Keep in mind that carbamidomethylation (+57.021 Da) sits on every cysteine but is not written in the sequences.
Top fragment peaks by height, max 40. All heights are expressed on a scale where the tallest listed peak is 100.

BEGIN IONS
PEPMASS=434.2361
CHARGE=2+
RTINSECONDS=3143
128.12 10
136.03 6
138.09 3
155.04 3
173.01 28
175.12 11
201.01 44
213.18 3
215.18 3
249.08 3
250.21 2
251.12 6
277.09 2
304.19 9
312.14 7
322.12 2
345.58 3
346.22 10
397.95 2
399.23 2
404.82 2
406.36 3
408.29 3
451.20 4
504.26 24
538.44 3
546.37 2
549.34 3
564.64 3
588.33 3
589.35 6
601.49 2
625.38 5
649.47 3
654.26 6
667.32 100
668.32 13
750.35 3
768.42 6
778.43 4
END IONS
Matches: {"VTYSIER": 0.99}
Modifications: none | Chemical formula: C38H62N10O13 | Monoisotopic mass: 866.4498 Da | Intensity explained: 73% | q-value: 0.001 | Organism: Leishmania donovani | Neutral mass: 866.458 Da | Order not fixed by the main ion series: none
Ion assignments: {"Imm-Y": 136.03, "a2": 173.01, "y1": 175.12, "b2": 201.01, "y2": 304.19, "b3-H2O": 346.22, "y3-H2O": 399.23, "b4": 451.20, "y4": 504.26, "b5-H2O": 546.37, "y5": 667.32, "y5 isotope": 668.32, "y6-H2O": 750.35, "y6": 768.42}

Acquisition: Sample source (organism): Leishmania donovani. The protein sample was treated with trypsin for digestion. Instrument for these spectra: LTQ Orbitrap Velos. Fragment masses are of low resolution, good to about 0.5 m/z.